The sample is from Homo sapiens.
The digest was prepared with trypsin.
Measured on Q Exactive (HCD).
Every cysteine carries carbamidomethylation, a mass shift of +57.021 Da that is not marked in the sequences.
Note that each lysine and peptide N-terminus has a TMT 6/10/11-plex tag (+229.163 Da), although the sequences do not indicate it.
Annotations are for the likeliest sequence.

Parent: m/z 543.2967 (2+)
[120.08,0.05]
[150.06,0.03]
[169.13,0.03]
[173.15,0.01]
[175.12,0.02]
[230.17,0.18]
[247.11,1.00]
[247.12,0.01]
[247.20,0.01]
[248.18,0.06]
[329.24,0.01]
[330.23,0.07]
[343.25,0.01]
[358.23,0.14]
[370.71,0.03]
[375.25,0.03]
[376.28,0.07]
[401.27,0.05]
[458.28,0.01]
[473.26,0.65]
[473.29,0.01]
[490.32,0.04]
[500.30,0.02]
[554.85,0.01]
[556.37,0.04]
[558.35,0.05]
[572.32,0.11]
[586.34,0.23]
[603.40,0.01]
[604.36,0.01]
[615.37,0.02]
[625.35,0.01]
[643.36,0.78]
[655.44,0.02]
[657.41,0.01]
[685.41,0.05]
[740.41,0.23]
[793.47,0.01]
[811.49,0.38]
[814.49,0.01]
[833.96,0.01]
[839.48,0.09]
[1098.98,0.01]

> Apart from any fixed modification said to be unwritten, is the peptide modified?
Nope.

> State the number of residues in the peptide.
8 amino acid residues.

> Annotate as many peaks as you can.
150.06 y1 +M, 247.11 y2 +P, 358.23 b1 +Q, 473.26 b2 +D, 586.34 b3 +L, 643.36 b4 +G, 740.41 b5 +P, 839.48 b6 +V, 625.35 b4-H2O, 330.23 a1, 558.35 a3, 615.37 a4, 811.49 a6, 230.17 whole tag

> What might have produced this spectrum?
1. QDLGPVPM, 99%

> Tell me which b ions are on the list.
b1, b2, b3, b4, b5 and b6.

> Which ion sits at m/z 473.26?
m/z 473.26 corresponds to b2, i.e. the first 2 residues (QD), charge 1+.

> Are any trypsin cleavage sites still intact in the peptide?
No site was missed.

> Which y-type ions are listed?
y1 and y2.